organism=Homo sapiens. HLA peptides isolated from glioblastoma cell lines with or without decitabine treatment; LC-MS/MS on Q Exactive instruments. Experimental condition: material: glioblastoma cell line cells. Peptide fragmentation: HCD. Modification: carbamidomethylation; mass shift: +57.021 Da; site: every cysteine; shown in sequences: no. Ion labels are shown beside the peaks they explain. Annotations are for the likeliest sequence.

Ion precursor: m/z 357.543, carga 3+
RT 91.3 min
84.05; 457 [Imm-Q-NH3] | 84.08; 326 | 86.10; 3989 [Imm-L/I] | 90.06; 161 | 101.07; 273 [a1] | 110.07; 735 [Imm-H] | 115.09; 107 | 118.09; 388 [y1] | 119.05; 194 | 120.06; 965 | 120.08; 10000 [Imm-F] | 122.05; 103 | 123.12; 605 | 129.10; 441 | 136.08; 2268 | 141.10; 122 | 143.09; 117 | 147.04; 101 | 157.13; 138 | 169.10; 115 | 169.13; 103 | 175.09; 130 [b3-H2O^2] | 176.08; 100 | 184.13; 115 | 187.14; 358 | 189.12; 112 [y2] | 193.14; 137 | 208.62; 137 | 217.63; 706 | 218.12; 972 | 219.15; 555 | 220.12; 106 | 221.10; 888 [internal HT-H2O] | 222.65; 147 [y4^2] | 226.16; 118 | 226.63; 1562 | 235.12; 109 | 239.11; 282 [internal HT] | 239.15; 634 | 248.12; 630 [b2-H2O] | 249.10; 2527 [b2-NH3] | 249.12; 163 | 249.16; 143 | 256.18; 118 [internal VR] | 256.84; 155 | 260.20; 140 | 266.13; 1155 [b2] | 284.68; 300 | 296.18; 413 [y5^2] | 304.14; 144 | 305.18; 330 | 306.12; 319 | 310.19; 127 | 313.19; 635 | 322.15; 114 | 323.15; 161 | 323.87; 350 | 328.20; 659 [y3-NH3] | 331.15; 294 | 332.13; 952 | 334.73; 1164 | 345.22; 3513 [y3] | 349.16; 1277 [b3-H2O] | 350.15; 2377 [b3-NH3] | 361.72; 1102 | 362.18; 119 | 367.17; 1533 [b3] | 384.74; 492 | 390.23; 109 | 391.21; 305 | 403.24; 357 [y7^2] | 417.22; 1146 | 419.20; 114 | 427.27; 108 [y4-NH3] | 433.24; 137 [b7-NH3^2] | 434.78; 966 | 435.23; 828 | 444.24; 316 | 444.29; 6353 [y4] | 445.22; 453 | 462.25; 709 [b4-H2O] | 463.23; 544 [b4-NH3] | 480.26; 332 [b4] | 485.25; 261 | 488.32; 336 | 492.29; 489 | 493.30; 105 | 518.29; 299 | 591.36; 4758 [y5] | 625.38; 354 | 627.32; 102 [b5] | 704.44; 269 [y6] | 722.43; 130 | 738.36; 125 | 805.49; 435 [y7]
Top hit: QHTIFVRAV [very high]
Mods: none | Matched intensity: 65% | Cleavages seen: 7 of 8 | Protein: Protocadherin Fat 1 (FAT1, Q14517) | Taxon: Homo sapiens | Observed mass: 1069.607 Da | Order not shown by the fragments: Q1-H2